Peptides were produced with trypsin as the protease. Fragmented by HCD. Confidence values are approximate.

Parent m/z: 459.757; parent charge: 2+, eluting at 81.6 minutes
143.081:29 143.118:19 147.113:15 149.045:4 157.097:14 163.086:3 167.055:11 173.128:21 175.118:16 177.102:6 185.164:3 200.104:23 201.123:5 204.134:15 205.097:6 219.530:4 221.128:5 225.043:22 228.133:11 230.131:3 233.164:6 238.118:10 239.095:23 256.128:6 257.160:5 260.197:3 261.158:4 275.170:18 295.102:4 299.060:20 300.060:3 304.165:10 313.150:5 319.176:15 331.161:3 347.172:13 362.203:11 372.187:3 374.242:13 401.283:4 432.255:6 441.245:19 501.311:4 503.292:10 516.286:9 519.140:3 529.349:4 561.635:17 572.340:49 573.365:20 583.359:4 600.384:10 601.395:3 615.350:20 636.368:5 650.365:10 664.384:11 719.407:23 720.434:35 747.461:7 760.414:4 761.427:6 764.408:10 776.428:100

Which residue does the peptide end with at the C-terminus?
It is lysine (K).

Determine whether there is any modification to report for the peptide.
Yep: carbamylation on the N-terminus.

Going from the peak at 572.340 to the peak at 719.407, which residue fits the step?
Delta = 147.067; match: phenylalanine (F) (residue mass 147.068).

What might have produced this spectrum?
1. (carb)-VGFLPSAGK [firm, 99%]

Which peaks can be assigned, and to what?
776.428 is y8, 572.340 is y6, 143.081 is b1, 200.104 is b2, 719.407 is y7, 441.245 is y5-H2O, 275.170 is y3, 204.134 is y2, 147.113 is y1, 319.176 is a3, 347.172 is b3, 362.203 is y4, 238.118 is int PSA-H2O, 256.128 is int PSA, 177.102 is int GF-CO, 233.164 is int FL-CO, 205.097 is int GF, 257.160 is y3-H2O, 313.150 is int PSAG, 221.128 is y5-H2O++, 261.158 is int FL, 230.131 is y5++

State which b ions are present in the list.
b1, b2 and b3.

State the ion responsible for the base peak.
m/z 776.428: y8, the last 8 residues (GFLPSAGK), charge 1+.

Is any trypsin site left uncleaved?
There are none.

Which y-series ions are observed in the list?
y1, y2, y3, y4, y5, y6, y7 and y8.